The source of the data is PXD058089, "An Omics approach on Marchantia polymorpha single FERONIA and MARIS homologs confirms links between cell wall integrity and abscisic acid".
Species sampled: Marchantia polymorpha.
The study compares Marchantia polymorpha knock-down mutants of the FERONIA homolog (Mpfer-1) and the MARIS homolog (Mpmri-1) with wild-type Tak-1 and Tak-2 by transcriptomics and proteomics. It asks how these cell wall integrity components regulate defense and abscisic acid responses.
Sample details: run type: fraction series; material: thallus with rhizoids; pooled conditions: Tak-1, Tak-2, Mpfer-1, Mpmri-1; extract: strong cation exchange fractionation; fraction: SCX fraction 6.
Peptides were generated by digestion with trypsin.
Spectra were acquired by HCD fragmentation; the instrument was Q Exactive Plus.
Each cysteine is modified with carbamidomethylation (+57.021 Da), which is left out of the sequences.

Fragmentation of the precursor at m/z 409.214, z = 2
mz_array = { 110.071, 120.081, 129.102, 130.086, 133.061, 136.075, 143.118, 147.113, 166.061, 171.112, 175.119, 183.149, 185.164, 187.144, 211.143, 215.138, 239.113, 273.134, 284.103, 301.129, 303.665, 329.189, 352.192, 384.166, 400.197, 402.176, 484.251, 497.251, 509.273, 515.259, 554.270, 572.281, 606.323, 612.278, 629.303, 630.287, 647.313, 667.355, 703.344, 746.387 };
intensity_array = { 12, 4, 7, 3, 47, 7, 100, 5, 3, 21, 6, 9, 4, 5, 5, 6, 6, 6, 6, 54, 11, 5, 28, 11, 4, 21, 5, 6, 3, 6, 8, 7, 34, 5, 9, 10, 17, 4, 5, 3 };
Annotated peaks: 133.061 (y1 +N) | 484.251 (y4 +HTL) | 647.313 (y5 +Y) | 746.387 (y6 +V) | 171.112 (b2 +AV) | 572.281 (b5 +YHT) | 629.303 (y5-H2O) | 630.287 (y5-NH3) | 554.270 (b5-H2O) | 667.355 (b6-H2O) | 143.118 (a2) | 187.144 (internal TL-CO) | 215.138 (internal TL) | 239.113 (internal HT) | 273.134 (internal YH-CO) | 301.129 (internal YH) | 384.166 (internal YHT-H2O) | 400.197 (internal VYH) | 402.176 (internal YHT) | 515.259 (internal YHTL) | 110.071 (immonium H) | 136.075 (immonium Y)
Shortlist:
1. AVYHTLN 99%
Modifications: none; Chemical formula: C37H56N10O11; Matched intensity: 71%; Bonds covered: 5 of 6; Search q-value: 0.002; Termini: one end was not made by the enzyme; Residues whose order the peaks leave open: H4-T5